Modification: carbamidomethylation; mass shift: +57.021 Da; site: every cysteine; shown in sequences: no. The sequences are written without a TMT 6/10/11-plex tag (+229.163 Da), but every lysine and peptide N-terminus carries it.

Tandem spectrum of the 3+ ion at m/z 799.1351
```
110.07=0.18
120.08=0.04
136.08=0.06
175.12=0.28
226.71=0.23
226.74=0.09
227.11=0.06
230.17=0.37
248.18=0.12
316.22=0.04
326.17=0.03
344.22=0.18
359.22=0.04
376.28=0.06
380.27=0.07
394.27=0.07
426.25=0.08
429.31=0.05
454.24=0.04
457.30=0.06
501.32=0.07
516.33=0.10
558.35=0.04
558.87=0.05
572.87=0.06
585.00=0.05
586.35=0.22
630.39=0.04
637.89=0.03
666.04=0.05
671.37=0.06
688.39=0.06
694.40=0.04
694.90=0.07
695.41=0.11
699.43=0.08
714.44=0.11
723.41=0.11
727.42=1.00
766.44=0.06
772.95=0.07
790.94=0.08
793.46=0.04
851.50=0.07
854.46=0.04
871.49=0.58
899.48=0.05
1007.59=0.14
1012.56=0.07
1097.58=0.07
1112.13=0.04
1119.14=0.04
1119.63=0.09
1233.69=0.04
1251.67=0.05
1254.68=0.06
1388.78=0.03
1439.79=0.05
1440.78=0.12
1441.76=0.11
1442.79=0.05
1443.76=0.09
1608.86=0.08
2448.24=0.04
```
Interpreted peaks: 110.07 [imm. H], 120.08 [imm. F], 175.12 [y1], 230.17 [whole tag], 359.22 [b1], 394.27 [b3^2], 426.25 [y7^2], 516.33 [b5^2], 572.87 [b6^2], 694.90 [b8^2], 695.41 [b8^2 iso1], 714.44 [y6], 723.41 [b9^2], 772.95 [b10^2], 793.46 [p-17^3], 851.50 [y7], 1007.59 [y9], 1251.67 [y11], 1388.78 [b8], 1608.86 [y14]
Matches:
- EAKPFIEDGVHAQNLIR | near certain
Modified residues: only the fixed ones | Elemental formula: C102[13C]8H177N27[15N]2O30 | Bonds covered: 9 of 16 | Stretches of unproven order: A2-K3, P4-F5, E7-D8, A12-I16
Probable second peptide in the scan: NLEIGDPEVQVR, charge 2, m/z 799.46; its peaks: 457.30 [b2], 501.32 [y4], 586.35 [b3], 699.43 [b4], 727.42 [y6], 871.49 [b6], 899.48 [y8], 1012.56 [y9], 1097.58 [b8], 1254.68 [y11]

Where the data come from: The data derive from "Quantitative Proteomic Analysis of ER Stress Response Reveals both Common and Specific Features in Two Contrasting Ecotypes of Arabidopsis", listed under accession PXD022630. Sample origin: Arabidopsis thaliana. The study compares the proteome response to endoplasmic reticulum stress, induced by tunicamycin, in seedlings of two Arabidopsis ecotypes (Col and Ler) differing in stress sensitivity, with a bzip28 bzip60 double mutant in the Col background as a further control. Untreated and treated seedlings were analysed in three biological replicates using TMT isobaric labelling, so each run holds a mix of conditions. The sample: material: whole seedlings. Digestion protease: trypsin. MS2 spectra: HCD, acquired on Q Exactive.